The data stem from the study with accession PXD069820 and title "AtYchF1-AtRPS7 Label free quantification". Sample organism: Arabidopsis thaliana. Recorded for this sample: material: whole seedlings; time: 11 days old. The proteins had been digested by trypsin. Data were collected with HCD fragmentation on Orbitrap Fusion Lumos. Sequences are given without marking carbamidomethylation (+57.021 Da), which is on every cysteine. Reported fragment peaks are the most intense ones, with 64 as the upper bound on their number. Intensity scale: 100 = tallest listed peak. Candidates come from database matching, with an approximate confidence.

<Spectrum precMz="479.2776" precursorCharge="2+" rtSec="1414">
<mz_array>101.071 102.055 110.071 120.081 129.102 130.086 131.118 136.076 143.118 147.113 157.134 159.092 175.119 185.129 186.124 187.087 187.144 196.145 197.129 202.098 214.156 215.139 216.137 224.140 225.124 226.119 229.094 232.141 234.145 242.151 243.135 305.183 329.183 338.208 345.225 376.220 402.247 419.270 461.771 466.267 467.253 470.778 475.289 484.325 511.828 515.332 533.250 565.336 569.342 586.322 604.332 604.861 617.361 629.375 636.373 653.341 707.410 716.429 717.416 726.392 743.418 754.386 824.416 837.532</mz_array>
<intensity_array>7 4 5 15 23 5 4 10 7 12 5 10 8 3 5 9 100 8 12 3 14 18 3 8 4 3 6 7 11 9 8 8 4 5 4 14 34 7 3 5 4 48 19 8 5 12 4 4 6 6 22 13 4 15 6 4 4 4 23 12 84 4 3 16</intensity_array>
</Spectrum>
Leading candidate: TINNLGIGR (99%)
Elemental formula: C40H72N14O13; Matched intensity: 42%; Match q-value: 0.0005; Termini: one end was not made by the enzyme; Order taken from the database: T1-I2
Annotation: 175.119 y1, 232.141 y2, 345.225 y3, 402.247 y4, 515.332 y5, 629.375 y6, 743.418 y7, 215.139 b2, 329.183 b3, 726.392 y7-NH3, 197.129 b2-H2O, 187.144 a2, 229.094 int NN